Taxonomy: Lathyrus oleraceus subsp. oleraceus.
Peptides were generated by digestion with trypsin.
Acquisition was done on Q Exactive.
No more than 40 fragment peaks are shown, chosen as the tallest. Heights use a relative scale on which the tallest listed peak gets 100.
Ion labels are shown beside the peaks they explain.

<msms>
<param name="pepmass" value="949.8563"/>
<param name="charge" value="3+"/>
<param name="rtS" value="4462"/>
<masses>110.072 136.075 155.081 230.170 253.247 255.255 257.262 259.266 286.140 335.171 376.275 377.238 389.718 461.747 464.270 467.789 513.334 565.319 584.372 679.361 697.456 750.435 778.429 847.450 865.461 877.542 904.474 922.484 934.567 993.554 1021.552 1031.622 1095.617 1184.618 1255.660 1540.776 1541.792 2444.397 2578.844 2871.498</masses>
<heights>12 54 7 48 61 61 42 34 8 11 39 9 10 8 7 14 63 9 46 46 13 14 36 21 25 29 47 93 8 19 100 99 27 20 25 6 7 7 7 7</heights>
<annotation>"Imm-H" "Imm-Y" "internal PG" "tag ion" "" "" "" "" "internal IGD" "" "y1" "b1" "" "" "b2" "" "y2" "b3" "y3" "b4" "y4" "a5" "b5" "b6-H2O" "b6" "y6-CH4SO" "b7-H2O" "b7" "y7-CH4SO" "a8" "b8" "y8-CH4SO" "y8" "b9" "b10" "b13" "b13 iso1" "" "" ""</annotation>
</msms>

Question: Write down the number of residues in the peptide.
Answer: Residue count: 23.

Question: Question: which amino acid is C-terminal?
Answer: Residue: lysine (K).

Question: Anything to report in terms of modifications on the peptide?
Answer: Yes. Modification(s): a TMT 6/10/11-plex tag on the N-terminus, oxidation on M19 and a TMT 6/10/11-plex tag on K23.

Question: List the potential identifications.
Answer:
1. [+229.1629]-FSTNVSGVYAIGDVIPGPM[+15.9949]LAHK[+229.1629]	confident, 98%

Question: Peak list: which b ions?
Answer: b1, b2, b3, b4, b5, b6, b7, b8, b9, b10 and b13.

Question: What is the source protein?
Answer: Dihydrolipoyl dehydrogenase, mitochondrial (LPD, P31023, Pisum sativum), residues 336 to 358.

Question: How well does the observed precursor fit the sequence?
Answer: The error is +2.3 ppm, given a calculated m/z of 949.8542.